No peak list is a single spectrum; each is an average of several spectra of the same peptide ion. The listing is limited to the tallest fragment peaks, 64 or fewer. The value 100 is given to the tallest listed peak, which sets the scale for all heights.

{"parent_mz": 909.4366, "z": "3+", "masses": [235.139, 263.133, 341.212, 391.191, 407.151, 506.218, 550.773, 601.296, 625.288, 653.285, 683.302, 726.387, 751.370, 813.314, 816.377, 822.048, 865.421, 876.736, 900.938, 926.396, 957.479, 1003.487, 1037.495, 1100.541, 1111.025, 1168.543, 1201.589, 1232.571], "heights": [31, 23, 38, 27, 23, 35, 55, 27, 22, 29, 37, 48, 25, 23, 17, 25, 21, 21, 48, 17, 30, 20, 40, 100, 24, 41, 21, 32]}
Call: VYQDFC(cam)IADLSAAATPGGYPC(cam)KPPK
Assignment confidence: near certain
Mods: carbamidomethylation on C6 and carbamidomethylation on C21
Molecular formula: C122H184N30O37S2
Share of listed intensity explained: 92%
Bonds covered: 13 of 24
Order not shown by the fragments: V1-Y2, D9-L10, S11-A14, G17-Y19, P20-K22, P23-K25
Annotation:
341.21: y3
726.39: y6
1003.49: y9
1100.54: y10
550.77: y10++
1201.59: y11
601.30: y11++
751.37: y15++
865.42: y17++
900.94: y18++
957.48: y19++
1037.50: y20++
1111.03: y21++
1168.54: y22++
1232.57: y23++
822.05: y23+++
263.13: b2
391.19: b3
506.22: b4
653.29: b5
813.31: b6
926.40: b7
235.14: a2
625.29: a5
407.15: internal YQD

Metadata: The sample was sourced from Zea mays. Note that fragmentation was by CID.